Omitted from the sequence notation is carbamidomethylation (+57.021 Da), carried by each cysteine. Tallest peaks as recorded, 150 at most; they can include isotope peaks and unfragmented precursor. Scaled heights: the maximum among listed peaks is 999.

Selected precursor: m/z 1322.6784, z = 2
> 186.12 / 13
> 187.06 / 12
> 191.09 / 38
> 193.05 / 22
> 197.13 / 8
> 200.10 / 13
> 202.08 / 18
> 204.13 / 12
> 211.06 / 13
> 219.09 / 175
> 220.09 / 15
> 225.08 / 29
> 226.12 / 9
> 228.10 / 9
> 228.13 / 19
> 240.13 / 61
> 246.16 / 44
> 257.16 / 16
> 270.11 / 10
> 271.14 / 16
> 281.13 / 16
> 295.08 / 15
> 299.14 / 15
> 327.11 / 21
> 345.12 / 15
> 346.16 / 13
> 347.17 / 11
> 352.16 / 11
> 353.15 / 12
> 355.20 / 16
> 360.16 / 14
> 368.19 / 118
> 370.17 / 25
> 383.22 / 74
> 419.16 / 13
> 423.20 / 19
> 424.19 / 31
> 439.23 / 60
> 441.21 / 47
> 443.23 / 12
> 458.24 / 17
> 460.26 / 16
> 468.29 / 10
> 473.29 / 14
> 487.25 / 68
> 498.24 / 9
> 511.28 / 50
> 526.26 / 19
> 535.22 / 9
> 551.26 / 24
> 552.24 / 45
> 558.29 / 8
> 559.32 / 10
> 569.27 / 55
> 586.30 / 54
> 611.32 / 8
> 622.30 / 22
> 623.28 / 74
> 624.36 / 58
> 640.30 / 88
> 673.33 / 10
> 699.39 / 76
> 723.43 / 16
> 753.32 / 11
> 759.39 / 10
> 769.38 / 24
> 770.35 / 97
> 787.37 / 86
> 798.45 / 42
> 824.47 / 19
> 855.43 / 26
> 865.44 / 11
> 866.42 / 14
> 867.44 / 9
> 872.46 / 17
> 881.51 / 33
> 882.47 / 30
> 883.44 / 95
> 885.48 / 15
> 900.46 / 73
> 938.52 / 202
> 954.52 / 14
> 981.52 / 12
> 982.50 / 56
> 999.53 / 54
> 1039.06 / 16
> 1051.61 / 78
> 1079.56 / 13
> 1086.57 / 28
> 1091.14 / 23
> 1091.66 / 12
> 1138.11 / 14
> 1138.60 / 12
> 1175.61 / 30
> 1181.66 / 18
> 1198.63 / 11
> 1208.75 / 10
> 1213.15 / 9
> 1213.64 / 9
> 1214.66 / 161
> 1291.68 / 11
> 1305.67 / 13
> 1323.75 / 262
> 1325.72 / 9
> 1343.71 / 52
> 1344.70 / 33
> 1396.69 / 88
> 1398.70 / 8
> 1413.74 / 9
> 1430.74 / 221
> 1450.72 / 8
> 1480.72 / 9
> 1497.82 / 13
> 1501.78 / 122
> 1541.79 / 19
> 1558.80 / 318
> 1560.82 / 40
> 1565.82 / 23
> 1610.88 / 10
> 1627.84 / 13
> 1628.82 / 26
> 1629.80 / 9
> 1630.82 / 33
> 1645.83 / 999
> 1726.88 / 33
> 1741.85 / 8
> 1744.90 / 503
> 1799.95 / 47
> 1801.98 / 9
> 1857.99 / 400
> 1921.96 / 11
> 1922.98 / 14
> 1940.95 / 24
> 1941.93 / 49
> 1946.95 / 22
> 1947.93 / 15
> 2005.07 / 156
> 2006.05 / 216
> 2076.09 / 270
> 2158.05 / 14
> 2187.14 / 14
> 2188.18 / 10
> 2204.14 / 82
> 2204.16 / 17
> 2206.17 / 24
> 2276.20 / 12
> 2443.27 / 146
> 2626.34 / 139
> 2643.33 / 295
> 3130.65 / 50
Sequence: NSPAAQAFLVSGASEYLGGTVLQHAR
Confidence: secure, 99%
Not ruled out: -
PTMs: none
Formula: C116H182N34O37
Calculated monoisotopic mass: 2643.3405 Da
Precursor mass error: +0.7 ppm
Bonds covered: 23 of 25
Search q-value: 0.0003
Protein's organism: Streptomyces rimosus
Neutral mass: 2643.342 Da
Explained peaks:
AQ internal: 200.10
b2: 202.08
LGG internal: 228.13
PAA internal: 240.13
y2: 246.16
a3: 271.14
b3-H2O: 281.13
b3: 299.14
QAF internal: 347.17
b4-H2O: 352.16
b4-NH3: 353.15
PAAQ internal: 368.19
b4: 370.17
y3: 383.22
b5-H2O: 423.20
b5-NH3: 424.19
PAAQA internal: 439.23
b5: 441.21
QAFL internal: 460.26
y4: 511.28
b6-H2O: 551.26
b6-NH3: 552.24
b6: 569.27
PAAQAF internal: 586.30
b7-H2O: 622.30
b7-NH3: 623.28
y5: 624.36
b7: 640.30
y6: 723.43
b8-NH3: 770.35
b8: 787.37
y7: 824.47
a9: 872.46
y8: 881.51
b9-NH3: 883.44
b9: 900.46
y9: 938.52
b10-H2O: 981.52
b10-NH3: 982.50
b10: 999.53
y10: 1051.61
b11: 1086.57
y22^2: 1138.11
y22^2 M+1: 1138.60
y24-H2O^2: 1213.15
y24-NH3^2: 1213.64
y11: 1214.66
y12: 1343.71
y13: 1430.74
y14: 1501.78
y15-NH3: 1541.79
y15: 1558.80
y16-H2O: 1627.84
y16-NH3: 1628.82
y16: 1645.83
y17-H2O: 1726.88
y17: 1744.90
y18: 1857.99
b20: 1921.96
b20 M+1: 1922.98
y19: 2005.07
y20: 2076.09
y21-NH3: 2187.14
y21: 2204.14
y24: 2443.27

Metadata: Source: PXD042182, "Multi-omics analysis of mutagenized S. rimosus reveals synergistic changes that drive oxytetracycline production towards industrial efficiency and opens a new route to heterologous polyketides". Source organism: Streptomyces rimosus subsp. rimosus. Sample conditions: material: cells. The protease here was trypsin. Spectra from Q Exactive HF. Charge deconvolution was applied to those fragments whose charge was readable.